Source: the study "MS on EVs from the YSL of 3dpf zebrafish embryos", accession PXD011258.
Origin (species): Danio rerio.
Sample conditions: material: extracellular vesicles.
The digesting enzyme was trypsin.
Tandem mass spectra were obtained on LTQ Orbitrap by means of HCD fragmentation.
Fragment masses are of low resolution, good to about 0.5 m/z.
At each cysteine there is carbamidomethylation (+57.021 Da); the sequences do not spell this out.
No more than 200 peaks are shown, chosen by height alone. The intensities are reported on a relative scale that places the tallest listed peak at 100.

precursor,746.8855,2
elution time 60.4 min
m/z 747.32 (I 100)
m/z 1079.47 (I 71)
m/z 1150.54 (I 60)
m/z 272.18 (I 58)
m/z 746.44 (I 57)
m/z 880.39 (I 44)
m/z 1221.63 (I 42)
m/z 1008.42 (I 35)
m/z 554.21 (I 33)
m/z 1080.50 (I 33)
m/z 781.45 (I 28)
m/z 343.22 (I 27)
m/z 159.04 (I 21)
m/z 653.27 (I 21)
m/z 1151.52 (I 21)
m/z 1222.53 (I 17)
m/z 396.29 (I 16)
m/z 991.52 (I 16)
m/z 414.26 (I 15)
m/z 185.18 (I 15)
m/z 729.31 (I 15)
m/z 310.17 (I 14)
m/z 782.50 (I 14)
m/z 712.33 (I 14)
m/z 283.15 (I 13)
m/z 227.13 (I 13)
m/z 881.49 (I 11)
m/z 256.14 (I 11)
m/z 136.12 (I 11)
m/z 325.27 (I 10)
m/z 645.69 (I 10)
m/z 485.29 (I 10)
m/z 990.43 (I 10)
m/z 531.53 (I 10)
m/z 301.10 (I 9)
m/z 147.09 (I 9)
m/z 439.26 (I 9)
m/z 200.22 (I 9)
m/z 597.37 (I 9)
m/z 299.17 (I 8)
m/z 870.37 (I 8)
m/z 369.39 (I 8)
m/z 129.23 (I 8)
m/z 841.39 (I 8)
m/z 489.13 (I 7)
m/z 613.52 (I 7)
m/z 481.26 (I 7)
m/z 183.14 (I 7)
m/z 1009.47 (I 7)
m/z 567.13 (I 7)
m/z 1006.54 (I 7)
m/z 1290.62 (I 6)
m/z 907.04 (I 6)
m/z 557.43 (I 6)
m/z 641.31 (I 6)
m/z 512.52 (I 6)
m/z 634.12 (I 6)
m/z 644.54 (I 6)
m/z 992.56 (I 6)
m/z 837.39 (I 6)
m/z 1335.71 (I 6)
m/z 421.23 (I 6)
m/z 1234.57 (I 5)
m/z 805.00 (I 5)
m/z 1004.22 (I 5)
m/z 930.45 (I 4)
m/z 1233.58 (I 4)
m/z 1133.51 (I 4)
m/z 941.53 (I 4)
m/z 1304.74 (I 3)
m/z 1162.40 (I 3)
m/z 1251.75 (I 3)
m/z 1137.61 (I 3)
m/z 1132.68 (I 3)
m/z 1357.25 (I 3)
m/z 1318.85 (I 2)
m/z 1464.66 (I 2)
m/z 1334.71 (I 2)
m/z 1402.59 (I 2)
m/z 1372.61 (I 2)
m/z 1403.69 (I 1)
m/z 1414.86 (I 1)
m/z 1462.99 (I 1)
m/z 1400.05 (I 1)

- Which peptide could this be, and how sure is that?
  SALAAAQVQVDEYK, probability 0.99

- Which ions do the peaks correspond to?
  y1 (147.09), y2 (310.17), y3 (439.26), y4 (554.21), y5 (653.27), y6 (781.45), y7 (880.39), y8 (1008.42), y9 (1079.47), y10 (1150.54), y11 (1221.63), y12 (1334.71), b2 (159.04), b3 (272.18), b4 (343.22), b5 (414.26), b6 (485.29), b8 (712.33), y3-H2O (421.23), y8-H2O (990.43), y10-H2O (1132.68), y10-NH3 (1133.51), b4-H2O (325.27), b5-H2O (396.29), imm. Y (136.12), y6+i (782.50), y7+i (881.49), y8+i (1009.47), y9+i (1080.50), y10+i (1151.52), y11+i (1222.53)

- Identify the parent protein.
  Golgi integral membrane protein 4a isoform X1 (golim4a, A0AC58HS17), residues 255 to 268.

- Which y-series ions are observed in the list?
  y1, y2, y3, y4, y5, y6, y7, y8, y9, y10, y11 and y12.